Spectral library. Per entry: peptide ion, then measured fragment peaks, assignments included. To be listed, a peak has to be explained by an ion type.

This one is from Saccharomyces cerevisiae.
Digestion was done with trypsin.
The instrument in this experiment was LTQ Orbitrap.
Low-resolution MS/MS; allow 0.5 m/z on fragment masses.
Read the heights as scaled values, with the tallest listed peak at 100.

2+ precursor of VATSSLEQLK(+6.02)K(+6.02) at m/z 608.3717
428.2 | 2% = b5-H2O
472.9 | 8% = y8(2+)
523.5 | 60% = y9(2+)
558.9 | 32% = y10(2+)
599.4 | 100% = p-H2O(2+)
770.6 | 9% = y6
857.6 | 16% = y7
944.6 | 18% = y8
1045.8 | 18% = y9
Match confidence: good